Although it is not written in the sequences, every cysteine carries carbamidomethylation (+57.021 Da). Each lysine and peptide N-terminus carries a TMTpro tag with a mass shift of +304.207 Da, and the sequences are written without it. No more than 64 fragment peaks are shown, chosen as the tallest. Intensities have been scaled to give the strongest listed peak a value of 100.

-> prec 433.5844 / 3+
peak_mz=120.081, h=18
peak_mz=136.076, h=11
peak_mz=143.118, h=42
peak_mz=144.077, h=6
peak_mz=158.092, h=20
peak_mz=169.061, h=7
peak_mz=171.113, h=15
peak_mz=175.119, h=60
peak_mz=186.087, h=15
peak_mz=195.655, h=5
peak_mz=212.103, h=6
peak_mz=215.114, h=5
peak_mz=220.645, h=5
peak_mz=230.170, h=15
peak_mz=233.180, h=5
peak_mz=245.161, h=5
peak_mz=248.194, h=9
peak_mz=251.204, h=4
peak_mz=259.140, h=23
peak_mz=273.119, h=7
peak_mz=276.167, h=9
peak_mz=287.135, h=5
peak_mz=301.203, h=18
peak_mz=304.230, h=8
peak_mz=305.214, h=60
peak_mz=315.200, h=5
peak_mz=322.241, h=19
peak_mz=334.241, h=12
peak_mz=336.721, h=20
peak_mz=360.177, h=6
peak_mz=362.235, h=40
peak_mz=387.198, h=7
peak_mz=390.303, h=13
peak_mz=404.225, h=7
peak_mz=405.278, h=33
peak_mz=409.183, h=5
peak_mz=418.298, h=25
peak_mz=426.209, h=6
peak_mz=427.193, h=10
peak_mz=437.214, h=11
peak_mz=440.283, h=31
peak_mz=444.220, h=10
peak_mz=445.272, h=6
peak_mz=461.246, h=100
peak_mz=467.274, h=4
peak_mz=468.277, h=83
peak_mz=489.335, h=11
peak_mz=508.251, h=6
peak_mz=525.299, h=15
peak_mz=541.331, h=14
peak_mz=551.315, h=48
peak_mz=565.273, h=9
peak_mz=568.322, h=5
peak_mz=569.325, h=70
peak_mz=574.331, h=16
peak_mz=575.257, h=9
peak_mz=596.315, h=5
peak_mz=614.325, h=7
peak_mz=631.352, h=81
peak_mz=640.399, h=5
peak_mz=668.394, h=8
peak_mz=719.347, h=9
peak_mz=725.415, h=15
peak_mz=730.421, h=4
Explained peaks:
ion	m/z
y_1	175.119
y_2	276.167
y_3	404.225
y_4	461.246
y_5	574.331
y_6	631.352
y_7	730.421
b_1	468.277
b_2	569.325
b_3	668.394
b_4	725.415
y_1-NH3	158.092
y_2-NH3	259.140
y_3-NH3	387.198
y_4-NH3	444.220
y_6-NH3	614.325
b_2-H2O	551.315
a_1	440.283
a_2	541.331
a_3	640.399
GL-CO internal	143.118
GL internal	171.113
GQ internal	186.087
GQT internal	287.135
Y immonium	136.076
whole tag	305.214
Proposed sequence: YTVGLGQTR
Confidence in the match: 0.99
Next best: none
Modified residues: only the fixed ones
Molecular formula: C51[13C]7H96N14[15N]2O17
Theoretical neutral mass: 1297.7315 Da
Error: -0.1 ppm
Share of listed intensity explained: 65%
Backbone bonds with an ion: 8 of 8
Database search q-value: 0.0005
Stretches of unproven order: none

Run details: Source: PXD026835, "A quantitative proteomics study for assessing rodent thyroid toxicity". Taxon: Rattus norvegicus. Sample details: strain: Wistar (RjHan:WI), male; material: liver; fraction: 2. The proteins had been digested by trypsin. Spectra from Q Exactive HF, fragmentation method HCD.